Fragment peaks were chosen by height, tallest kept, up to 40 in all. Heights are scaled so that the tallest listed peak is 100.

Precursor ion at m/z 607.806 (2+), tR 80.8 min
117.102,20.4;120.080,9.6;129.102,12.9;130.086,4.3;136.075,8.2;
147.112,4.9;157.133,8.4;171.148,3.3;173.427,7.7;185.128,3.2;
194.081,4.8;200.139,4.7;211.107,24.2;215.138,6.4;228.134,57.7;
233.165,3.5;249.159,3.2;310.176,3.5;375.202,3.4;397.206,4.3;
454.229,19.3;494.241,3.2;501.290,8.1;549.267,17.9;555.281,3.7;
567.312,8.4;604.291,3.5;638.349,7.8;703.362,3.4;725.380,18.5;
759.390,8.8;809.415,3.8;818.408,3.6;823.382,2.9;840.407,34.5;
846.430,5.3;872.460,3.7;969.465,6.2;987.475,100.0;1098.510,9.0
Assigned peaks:
- y1 +K, 147.112
- y2 +Y, 310.176
- y3 +S, 397.206
- y4 +G, 454.229
- y5 +I, 567.312
- y6 +A, 638.349
- y7 +S, 725.380
- y8 +N(deam), 840.407
- y9 +F, 987.475
- y9^2, 494.241
- b2 +VQ, 228.134
- b3 +F, 375.202
- b8, 818.408
- y1-H2O, 129.102
- y1-NH3, 130.086
- y8-NH3, 823.382
- y9-H2O, 969.465
- y10-NH3, 1098.510
- y10-H2O^2, 549.267
- b2-NH3, 211.107
- a2, 200.139
- internal-AI-CO, 157.133
- internal-AI, 185.128
- imm(F), 120.080
- imm(Y), 136.075
Candidates, best first:
1) VQFN(deam)SAIGSYK [very strong, 99%]

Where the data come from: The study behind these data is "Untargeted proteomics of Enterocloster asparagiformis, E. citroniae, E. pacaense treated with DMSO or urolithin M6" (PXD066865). Digestion was done with trypsin. Note that the instrument was Orbitrap Fusion.